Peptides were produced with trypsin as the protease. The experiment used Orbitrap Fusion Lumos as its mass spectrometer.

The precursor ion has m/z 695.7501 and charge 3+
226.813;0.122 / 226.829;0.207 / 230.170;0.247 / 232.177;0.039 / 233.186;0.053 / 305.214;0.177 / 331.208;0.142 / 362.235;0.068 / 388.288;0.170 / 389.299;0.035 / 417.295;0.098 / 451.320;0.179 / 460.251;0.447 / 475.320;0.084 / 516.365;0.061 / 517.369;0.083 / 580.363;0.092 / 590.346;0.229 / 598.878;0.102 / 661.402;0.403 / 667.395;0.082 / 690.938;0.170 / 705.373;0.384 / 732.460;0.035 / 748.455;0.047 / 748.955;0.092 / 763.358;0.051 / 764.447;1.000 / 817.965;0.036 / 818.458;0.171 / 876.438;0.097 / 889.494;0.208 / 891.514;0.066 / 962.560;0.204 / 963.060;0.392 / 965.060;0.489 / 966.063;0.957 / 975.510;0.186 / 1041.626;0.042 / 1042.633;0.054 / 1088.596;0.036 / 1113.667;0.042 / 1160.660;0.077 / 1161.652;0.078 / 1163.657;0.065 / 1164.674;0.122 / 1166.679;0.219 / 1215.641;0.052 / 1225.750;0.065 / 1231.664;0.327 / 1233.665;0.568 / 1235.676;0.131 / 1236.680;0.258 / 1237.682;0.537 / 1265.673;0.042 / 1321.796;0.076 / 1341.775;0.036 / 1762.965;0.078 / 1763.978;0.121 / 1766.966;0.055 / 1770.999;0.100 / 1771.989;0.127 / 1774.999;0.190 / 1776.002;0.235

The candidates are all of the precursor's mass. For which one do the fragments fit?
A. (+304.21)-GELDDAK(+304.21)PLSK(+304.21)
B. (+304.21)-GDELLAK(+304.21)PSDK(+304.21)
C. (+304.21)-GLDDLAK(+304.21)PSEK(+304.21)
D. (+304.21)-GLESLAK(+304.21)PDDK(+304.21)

C, which is (+304.21)-GLDDLAK(+304.21)PSEK(+304.21). Number of matched b and y ions: 3 for A, 3 for B, 16 for C and 4 for D.

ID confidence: 99%
Fragment ions: 305.214 is cleaved tag, 362.235 is b1, 451.320 is y1, 475.320 is b2, 580.363 is y2, 590.346 is b3, 598.878 is y5 2+, 661.402 is b7 2+, 667.395 is y3, 690.938 is y7 2+, 705.373 is b4, 732.460 is internal-DLAK(+304.21), 748.455 is y8 2+, 764.447 is y4, 817.965 is b10 2+, 818.458 is b5, 889.494 is b6, 1321.796 is b7